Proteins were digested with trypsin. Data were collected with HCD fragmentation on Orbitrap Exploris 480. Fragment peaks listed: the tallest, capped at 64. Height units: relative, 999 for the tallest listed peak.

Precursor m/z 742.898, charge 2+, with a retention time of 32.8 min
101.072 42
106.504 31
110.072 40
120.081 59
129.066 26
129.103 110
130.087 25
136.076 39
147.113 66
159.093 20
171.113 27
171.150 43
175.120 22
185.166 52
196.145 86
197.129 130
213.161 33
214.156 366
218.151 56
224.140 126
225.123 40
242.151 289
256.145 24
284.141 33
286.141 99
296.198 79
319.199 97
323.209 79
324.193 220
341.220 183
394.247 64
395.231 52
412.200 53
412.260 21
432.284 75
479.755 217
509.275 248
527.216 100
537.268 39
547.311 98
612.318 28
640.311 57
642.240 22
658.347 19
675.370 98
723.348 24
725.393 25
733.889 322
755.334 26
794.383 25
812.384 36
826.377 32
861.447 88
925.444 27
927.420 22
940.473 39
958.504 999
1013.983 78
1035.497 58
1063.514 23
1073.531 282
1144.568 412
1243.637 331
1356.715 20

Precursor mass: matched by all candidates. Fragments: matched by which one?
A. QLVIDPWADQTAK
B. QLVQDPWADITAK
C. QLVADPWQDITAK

The answer is QLVADPWQDITAK, option C. Looking at matched b and y ions, we get 8 for A, 10 for B and 17 for C.

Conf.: confident, 99%
Peak identities: a1 (101.07); y1-H2O (129.10); y1-NH3 (130.09); y1 (147.11); W immonium (159.09); internal-VA (171.11); internal-LV-CO (185.17); internal-LV (213.16); a2 (214.16); y2 (218.15); b2-H2O (224.14); b2-NH3 (225.12); b2 (242.15); internal-PW-CO (256.15); internal-PW (284.14); internal-VAD (286.14); y3 (319.20); b3-H2O (323.21); b3-NH3 (324.19); b3 (341.22); b4-H2O (394.25); b4-NH3 (395.23); internal-PWQ (412.20); b4 (412.26); y4 (432.28); y8²⁺ (479.76); b5-H2O (509.28); y9²⁺ (537.27); y5 (547.31); internal-PWQDI (640.31); y6-NH3 (658.35); y6 (675.37); parent-H2O²⁺ (733.89); y7 (861.45); y8 (958.50); b9-H2O (1035.50); y9 (1073.53); y10 (1144.57); y11 (1243.64); y12 (1356.72)